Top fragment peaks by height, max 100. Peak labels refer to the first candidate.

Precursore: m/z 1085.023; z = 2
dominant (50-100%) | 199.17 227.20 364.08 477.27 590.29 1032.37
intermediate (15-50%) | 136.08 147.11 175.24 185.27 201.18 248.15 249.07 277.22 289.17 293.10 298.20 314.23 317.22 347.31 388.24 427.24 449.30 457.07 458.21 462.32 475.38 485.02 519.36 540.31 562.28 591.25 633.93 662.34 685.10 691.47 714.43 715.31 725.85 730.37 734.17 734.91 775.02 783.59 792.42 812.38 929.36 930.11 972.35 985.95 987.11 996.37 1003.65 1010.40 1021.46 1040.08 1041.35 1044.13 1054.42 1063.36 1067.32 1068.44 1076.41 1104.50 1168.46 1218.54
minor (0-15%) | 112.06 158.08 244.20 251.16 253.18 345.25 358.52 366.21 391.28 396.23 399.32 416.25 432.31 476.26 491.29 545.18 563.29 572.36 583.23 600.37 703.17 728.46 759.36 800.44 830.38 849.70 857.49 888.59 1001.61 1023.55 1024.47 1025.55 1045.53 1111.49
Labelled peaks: 136.08 Imm-Y; 147.11 y1; 199.17 a2; 227.20 b2; 248.15 y2; 298.20 b3; 347.31 y3; 399.32 a4; 427.24 b4; 458.21 y4-NH3; 475.38 y4; 562.28 a5; 572.36 b5-H2O or y5-H2O; 590.29 y5 or b5; 691.47 y6; 792.42 y7; 800.44 b7-NH3; 888.59 b8; 996.37 y9
Putative IDs:
1. IIAEYINANGNGM(ox)TTDQVTK (fairly high, 90%)
Modifications: oxidation on M13 | Molecular formula: C91H149N25O34S | Share of listed intensity explained: 27% | Backbone bonds with an ion: 11 of 19 | Protein match: Putative virion structural protein 8 (SPN3US_0081, G5DEH4) | Species: Salmonella phage | Observed mass: 2168.031 Da | Residues the ladder does not order: Y5-A8, N9-N11, G12-M13, T15-D16

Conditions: The specimen is from Salmonella phage SPN3US. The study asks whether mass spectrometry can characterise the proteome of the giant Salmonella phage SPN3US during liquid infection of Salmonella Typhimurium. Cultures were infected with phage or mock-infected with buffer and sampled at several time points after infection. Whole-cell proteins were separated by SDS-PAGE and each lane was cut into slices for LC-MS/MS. Sample details: material: cells; medium: M9CA medium with glucose. Enzymatic digestion was performed using trypsin. Acquisition instrument: Orbitrap Fusion Lumos. Low-resolution MS/MS; allow 0.5 m/z on fragment masses.